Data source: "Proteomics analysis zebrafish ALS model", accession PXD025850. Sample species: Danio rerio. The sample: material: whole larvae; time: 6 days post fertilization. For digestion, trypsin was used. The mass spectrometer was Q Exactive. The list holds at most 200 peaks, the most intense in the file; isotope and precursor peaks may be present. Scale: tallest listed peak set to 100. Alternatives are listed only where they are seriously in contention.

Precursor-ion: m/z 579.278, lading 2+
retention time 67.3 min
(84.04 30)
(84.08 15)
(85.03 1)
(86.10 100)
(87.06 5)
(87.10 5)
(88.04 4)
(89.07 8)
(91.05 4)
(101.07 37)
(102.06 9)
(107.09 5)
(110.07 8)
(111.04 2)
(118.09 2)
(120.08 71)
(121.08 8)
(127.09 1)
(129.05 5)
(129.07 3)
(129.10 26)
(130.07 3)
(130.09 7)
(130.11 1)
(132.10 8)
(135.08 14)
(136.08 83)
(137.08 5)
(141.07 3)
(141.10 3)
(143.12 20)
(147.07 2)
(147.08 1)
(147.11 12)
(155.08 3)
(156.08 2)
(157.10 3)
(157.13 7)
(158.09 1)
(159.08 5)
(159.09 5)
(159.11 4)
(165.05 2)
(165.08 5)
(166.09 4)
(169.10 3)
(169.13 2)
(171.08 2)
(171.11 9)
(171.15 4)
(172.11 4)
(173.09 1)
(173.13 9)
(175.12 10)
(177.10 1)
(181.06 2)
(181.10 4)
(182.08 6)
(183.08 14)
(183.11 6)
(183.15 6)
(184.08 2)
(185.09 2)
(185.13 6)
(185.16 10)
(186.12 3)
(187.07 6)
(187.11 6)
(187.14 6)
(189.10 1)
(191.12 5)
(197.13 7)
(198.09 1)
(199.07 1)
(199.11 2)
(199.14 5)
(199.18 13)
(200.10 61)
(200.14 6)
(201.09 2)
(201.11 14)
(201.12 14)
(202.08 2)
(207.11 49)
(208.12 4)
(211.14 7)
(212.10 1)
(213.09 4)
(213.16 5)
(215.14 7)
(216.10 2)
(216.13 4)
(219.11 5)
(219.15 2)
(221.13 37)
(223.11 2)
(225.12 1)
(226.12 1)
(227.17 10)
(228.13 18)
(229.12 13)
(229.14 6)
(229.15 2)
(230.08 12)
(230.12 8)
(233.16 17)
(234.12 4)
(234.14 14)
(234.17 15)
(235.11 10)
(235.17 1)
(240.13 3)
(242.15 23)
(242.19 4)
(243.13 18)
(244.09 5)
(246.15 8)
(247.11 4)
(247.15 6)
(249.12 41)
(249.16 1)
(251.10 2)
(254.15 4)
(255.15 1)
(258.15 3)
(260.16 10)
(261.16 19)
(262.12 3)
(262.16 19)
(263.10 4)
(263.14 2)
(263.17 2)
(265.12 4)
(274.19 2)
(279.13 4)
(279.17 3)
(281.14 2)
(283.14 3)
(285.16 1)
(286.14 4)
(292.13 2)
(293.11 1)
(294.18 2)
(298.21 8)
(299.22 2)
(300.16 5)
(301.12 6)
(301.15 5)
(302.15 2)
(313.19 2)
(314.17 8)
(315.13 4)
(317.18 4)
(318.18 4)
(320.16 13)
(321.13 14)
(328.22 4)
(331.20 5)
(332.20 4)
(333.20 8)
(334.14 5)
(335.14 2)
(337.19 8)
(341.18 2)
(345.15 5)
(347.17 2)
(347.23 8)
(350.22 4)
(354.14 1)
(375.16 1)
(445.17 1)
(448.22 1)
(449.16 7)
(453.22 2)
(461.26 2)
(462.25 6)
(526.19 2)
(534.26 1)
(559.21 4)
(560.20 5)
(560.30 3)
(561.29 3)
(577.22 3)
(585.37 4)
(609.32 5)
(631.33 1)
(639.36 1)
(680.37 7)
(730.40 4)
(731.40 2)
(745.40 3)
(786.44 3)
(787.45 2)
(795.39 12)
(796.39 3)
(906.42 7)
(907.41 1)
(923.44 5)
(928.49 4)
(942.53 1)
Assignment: AYQDAFDISK
Confidence in the match: confident
Chemical formula: C52H76N12O18
Share of listed intensity explained: 36%
Backbone bonds with an ion: 8 of 9
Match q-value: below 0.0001
Source protein: 14-3-3 protein beta/alpha-B (ywhabb, Q7T356)
Residues: 148-157
Peaks accounted for: 147.11 = y1; 234.14 = y2; 347.23 = y3; 462.25 = y4; 609.32 = y5; 680.37 = y6; 795.39 = y7; 923.44 = y8; 235.11 = b2; 129.10 = y1-H2O; 130.09 = y1-NH3; 216.13 = y2-H2O; 906.42 = y8-NH3; 453.22 = y8-H2O++; 345.15 = b3-H2O; 207.11 = a2; 315.13 = internal QDA; 334.14 = internal DAF; 84.04 = imm Q-NH3; 84.08 = imm K-NH3; 86.10 = imm L/I; 88.04 = imm D; 101.07 = imm Q; 120.08 = imm F; 136.08 = imm Y; 87.10 = imm L/I iso1; 121.08 = imm F iso1; 130.11 = y1-H2O iso1; 137.08 = imm Y iso1; 208.12 = a2 iso1; 796.39 = y7 iso1